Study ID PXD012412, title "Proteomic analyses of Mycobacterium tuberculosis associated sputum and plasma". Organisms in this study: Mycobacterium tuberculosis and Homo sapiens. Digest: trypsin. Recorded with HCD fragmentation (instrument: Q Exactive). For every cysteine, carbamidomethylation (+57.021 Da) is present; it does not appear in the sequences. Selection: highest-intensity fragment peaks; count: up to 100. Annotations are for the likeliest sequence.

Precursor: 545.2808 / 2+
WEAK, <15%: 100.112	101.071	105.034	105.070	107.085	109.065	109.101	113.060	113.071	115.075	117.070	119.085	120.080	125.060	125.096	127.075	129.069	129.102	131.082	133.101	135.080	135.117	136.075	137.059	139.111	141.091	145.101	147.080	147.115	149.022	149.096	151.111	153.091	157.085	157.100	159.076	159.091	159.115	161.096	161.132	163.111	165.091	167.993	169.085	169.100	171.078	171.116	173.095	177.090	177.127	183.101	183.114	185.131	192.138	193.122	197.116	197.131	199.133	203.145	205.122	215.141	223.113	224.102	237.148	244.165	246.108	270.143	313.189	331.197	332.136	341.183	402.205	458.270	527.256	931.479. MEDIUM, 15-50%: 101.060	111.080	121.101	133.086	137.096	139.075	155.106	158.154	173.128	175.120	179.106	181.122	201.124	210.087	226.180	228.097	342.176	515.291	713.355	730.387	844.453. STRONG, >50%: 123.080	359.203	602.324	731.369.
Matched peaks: 131.08: a2; 159.08: b2; 175.12: y1; 228.10: b3-18; 246.11: b3; 341.18: b4-18; 342.18: y3-17; 359.20: y3; 458.27: y4; 515.29: y5; 602.32: y6; 713.36: b8-18; 844.45: y8; 931.48: y9
Peptide matches:
1. ASSLESGVPSR	0.99
PTMs: none; Formula: C44H76N14O18; Calculated mass: 1088.5462 Da; Precursor mass error: +0.8 ppm; Backbone bonds with an ion: 7 of 10